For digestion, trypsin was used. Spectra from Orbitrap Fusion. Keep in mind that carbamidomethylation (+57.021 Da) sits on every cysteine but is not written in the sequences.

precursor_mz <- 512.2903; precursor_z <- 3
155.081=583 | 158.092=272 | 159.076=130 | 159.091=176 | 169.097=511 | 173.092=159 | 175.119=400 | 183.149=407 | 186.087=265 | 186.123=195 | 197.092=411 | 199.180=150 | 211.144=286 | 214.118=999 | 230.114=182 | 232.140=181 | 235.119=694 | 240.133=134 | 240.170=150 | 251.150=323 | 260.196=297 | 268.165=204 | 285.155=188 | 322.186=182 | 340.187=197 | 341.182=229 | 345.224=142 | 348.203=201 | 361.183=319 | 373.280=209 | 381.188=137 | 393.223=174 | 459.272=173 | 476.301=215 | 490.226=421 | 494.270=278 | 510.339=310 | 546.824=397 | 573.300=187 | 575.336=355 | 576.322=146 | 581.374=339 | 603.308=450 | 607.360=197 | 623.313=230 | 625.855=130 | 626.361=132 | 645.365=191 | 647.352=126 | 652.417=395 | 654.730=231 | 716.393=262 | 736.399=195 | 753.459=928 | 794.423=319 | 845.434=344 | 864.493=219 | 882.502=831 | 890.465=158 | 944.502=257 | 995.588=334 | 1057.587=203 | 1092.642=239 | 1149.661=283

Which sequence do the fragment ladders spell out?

Precursor m/z 512.2903, charge 3+, neutral mass 1533.849 Da.

y ladder as read from the C-terminus, with water plus a proton (19.018) as the base:
y2 260.196: +241.178 = possibly K + L/I (order not shown)
y3 373.280: +113.084 = L/I
y4 510.339: +137.059 = H
y5 581.374: +71.035 = A
y6 652.417: +71.043 = A
y7 753.459: +101.042 = T
y8 882.502: +129.043 = E
y9 995.588: +113.086 = L/I
y10 1092.642: +97.054 = P
y11 1149.661: +57.019 = G
The gap from the last y ion to the whole peptide (MH+) is 385.20, which corresponds to unidentified residues

b series, read from the N-terminus, starting from a proton (1.007):
b2 214.118: +213.111 = possibly G + R, or N + V (order not shown)
b3 285.155: +71.037 = A

Between the cleavages of b 285.155 and y 1149.661, by the precursor mass: 101.05 = T

Putting the steps together: {213.111}ATGPLETAAHL{241.178}. This is not a full sequence. I and L are not distinguished.

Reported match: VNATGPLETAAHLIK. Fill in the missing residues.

VN weighs 213.111, for the gap of 213.111.
IK weighs 241.179, for the gap of 241.178.
Its calculated mass is 1533.851 Da, and the precursor gives 1533.849.

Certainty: 99%
Labelled peaks: a2 186.123, b2-17 197.092, b2 214.118, internal ATG 230.114, y2 260.196, internal GPL 268.165, b3 285.155, internal AHL 322.186, internal PLE 340.187, y3 373.280, internal TAAH 381.188, internal AAHL 393.223, y4 510.339, y10^2+ 546.824, y11^2+ 575.336, y5 581.374, y12^2+ 625.855, y12^2+ isotope 626.361, y6 652.417, y7 753.459, y8-18 864.493, y8 882.502, y9 995.588, y10 1092.642, y11 1149.661